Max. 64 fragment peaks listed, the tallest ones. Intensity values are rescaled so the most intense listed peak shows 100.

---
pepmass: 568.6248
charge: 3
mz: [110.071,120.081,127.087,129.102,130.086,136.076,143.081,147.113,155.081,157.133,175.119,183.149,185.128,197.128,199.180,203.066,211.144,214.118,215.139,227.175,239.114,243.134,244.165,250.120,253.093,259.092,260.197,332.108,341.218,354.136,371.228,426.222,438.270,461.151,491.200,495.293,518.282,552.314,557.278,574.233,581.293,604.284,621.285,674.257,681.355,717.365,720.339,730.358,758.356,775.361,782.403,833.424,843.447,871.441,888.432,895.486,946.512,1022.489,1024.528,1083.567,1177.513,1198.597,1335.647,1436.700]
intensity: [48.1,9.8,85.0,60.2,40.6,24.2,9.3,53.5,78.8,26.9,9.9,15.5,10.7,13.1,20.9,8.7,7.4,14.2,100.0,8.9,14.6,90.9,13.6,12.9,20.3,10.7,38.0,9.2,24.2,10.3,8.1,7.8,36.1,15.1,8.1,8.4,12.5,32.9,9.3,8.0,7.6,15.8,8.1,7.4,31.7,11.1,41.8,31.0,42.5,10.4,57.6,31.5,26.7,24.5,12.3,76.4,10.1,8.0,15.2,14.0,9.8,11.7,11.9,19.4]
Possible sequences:
  GPITHDHLISDEELK (confidence 99%)
Mods: none
Theoretical neutral mass: 1702.8526 Da
Share of listed intensity explained: 46%
Bonds covered: 11 of 14
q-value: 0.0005
Protein: E3 SUMO-protein ligase NSE2 (LOC118282271, A0A2H1VD27)
Residues: 179-193
Protein's organism: Spodoptera frugiperda
Observed mass: 1702.853 Da
Order not shown by the fragments: G1-P2, S10-D11
Interpreted peaks:
127.087: a2
155.081: b2
129.102: y1-H2O
147.113: y1
110.071: imm(H)
758.356: b7
720.339: y6
130.086: y1-NH3
260.197: y2
833.424: y7
730.358: a7
843.447: a8
871.441: b8
1436.700: y12
461.151: SDEE internal
1083.567: y9
518.282: y4
1335.647: y11
1198.597: y10
946.512: y8
332.108: SDE internal
371.228: y3-H2O
491.200: THDH internal

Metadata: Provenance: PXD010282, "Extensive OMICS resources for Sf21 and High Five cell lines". Organisms in this study: Spodoptera frugiperda and Trichoplusia ni. Experimental condition: strain: Sf21; material: cells; extract: tryptic peptides, high pH reversed-phase prefractionated; method: MaxQuant Andromeda peak list, HCD FTMS. Proteolysis: trypsin. Note that fragments of known charge are reported as if singly charged.